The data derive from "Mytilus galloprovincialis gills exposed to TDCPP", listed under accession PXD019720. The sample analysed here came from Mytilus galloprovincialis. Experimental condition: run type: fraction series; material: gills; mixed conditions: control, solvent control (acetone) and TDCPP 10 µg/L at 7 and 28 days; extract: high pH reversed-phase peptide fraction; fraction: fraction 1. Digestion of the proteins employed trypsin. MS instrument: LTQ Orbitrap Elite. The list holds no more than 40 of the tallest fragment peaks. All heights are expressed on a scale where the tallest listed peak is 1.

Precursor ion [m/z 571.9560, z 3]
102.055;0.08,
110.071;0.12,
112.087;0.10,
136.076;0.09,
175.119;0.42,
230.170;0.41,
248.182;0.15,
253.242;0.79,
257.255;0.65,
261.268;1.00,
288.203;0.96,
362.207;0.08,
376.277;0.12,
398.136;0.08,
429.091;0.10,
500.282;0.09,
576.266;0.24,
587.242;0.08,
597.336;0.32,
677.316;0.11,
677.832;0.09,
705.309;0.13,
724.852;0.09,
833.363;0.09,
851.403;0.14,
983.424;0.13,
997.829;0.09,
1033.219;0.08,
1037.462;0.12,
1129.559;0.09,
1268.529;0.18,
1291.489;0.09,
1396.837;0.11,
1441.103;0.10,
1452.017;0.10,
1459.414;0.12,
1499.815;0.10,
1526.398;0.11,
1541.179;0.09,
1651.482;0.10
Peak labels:
| m/z | ion |
|---|---|
| 102.055 | Imm-E |
| 112.087 | Imm-R-17 |
| 175.119 | y1 |
| 230.170 | tag ion |
| 288.203 | y2 |
| 362.207 | a1 |
| 500.282 | y4 |
| 576.266 | b3 |
| 597.336 | y5 |
| 677.316 | a4 |
| 705.309 | b4 |
| 833.363 | b5 |
ID: [+229.1629]-C[+57.0215]ADEQQRPPDLR
Assignment confidence: 0.99
Not ruled out: n/a
Calculated monoisotopic mass: 1712.8467 Da | Matched intensity: 37% | Cleavages seen: 7 of 11 | Species: Mytilus galloprovincialis | Observed mass: 1712.846 Da | Order not fixed by the main ion series: C1-D3, Q6-R7, P9-D10